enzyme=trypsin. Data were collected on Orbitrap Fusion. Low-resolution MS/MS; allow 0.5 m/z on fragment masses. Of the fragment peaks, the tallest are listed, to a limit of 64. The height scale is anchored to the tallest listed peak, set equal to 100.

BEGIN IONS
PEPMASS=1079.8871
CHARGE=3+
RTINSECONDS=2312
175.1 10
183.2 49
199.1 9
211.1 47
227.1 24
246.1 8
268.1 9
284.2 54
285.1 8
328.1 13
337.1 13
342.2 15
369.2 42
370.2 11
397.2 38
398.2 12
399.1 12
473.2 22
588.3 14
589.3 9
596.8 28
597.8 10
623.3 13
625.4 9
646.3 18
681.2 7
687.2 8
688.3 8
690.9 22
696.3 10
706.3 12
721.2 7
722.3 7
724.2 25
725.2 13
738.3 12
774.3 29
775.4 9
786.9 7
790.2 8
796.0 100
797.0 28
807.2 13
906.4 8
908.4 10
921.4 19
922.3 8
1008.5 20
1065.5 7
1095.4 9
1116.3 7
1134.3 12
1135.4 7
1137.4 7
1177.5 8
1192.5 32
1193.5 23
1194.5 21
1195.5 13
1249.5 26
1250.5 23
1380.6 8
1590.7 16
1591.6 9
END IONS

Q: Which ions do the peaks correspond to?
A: [(175.1, "y1 +R"), (246.1, "y2 +A"), (473.2, "y4 +NI"), (588.3, "y5 +D"), (687.2, "y6 +V"), (774.3, "y7 +S"), (921.4, "y8 +F"), (1008.5, "y9 +S"), (1095.4, "y10 +S"), (1192.5, "y11 +P"), (596.8, "y11^2+"), (1249.5, "y12 +G"), (625.4, "y12^2+"), (1380.6, "y13 +M"), (690.9, "y13^2+"), (1590.7, "y15 +PI"), (796.0, "y15^2+"), (227.1, "b2 +IL"), (284.2, "b3 +G"), (397.2, "b4 +L"), (623.3, "b6 +PE"), (724.2, "b7 +T"), (1137.4, "b11"), (646.3, "b13^2+ +GP"), (342.2, "y3-NH3"), (706.3, "b7-H2O"), (1177.5, "b12-NH3"), (199.1, "a2"), (369.2, "a4"), (696.3, "a7"), (908.4, "y18-H2O^2+ or a9"), (398.2, "b4 M+1"), (725.2, "b7 M+1"), (775.4, "y7 M+1"), (922.3, "y8 M+1"), (1193.5, "y11 M+1"), (1250.5, "y12 M+1"), (1591.6, "y15 M+1")]

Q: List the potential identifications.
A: ILGLPETPDNSGPLGSVPIMGPSSFSVDNIAR
Confidence: firm

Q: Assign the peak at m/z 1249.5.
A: Identity of m/z 1249.5: y12 - the last 12 residues (GPSSFSVDNIAR), charge 1+.

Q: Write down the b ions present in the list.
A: b2, b3, b4, b6, b7, b11 and b13.